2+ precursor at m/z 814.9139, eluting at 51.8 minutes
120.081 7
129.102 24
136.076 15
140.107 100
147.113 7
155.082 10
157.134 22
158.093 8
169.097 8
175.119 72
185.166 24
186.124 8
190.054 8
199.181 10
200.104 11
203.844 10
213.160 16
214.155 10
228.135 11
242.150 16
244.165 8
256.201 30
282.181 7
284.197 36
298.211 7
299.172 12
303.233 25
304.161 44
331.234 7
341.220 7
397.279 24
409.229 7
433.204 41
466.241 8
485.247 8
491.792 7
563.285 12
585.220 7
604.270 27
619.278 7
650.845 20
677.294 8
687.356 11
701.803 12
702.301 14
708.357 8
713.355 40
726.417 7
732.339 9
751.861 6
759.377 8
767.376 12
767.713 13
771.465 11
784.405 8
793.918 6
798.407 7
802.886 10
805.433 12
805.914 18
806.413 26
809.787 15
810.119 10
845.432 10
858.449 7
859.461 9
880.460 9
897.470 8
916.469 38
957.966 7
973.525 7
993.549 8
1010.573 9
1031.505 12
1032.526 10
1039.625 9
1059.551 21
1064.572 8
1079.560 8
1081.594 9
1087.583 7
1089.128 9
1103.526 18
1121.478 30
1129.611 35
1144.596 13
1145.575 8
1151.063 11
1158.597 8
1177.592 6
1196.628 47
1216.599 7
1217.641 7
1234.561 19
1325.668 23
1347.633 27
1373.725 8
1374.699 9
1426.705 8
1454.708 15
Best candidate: AGAERLDALLADEER
Assignment confidence: 0.99
Modified residues: none; Calculated monoisotopic mass: 1627.8166 Da; Matched intensity: 35%; From protein: Tumor necrosis factor receptor type 1-associated DEATH domain protein (TRADD, Q15628); Residues: 120-134; Organism: Homo sapiens
Peaks accounted for: y1-NH3 158.093; y1 175.119; b3 200.104; internal ALL 298.211; y2 304.161; y3 433.204; b5 485.247; y5 619.278; y11++ 650.845; b7 713.355; y6 732.339; b8-NH3 767.376; b8 784.405; precursor-H2O++ 805.914; precursor-NH3++ 806.413; y7 845.432; b9-NH3 880.460; b9 897.470; y8 916.469; b10-NH3 993.549; b10 1010.573; y9 1031.505; b11-NH3 1064.572; b11 1081.594; y10 1144.596; b12 1196.628; b13 1325.668; b14 1454.708

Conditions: The sample was sourced from Homo sapiens. Sample details: strain: U2OS; material: cells (histone gel bands from total extract). The sample was digested using trypsin. Instrument and fragmentation method: Q Exactive HF, HCD.